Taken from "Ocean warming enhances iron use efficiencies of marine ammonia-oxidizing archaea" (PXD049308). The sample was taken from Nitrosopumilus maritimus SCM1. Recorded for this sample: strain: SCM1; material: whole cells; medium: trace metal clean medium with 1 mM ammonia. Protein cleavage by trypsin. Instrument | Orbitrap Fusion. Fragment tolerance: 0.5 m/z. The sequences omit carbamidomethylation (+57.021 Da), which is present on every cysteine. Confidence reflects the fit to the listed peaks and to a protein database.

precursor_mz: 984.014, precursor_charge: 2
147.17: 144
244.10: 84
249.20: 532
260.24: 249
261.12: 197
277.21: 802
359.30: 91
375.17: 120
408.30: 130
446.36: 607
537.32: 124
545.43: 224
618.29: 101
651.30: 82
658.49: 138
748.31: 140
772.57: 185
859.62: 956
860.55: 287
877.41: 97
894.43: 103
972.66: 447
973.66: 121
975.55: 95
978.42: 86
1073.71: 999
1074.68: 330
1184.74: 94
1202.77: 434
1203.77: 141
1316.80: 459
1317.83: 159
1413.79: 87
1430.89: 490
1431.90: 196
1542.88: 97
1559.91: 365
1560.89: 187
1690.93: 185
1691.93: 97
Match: YLMENNETISNLVSVIK [very strong]
Elemental formula: C86H143N21O29S; Calculated monoisotopic mass: 1966.0081 Da; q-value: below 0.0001; Protein match: Transcription termination factor FttA (fttA, A9A2U6); Taxon: Nitrosopumilus maritimus; Measured neutral mass: 1966.013 Da; Order not shown by the fragments: Y1-L2
Matched peaks:
y1 147.17
a2 249.20
y2 260.24
b2 277.21
y3 359.30
b3 408.30
y4 446.36
b4 537.32
y5 545.43
b5 651.30
y6 658.49
b6-NH3 748.31
y7 772.57
y8 859.62
y8 isotope 860.55
b7-NH3 877.41
b7 894.43
y9 972.66
y9 isotope 973.66
b8-NH3 978.42
y10 1073.71
y10 isotope 1074.68
y11-H2O 1184.74
y11 1202.77
y11 isotope 1203.77
y12 1316.80
y12 isotope 1317.83
y13-NH3 1413.79
y13 1430.89
y13 isotope 1431.90
y14-NH3 1542.88
y14 1559.91
y14 isotope 1560.89
y15 1690.93
y15 isotope 1691.93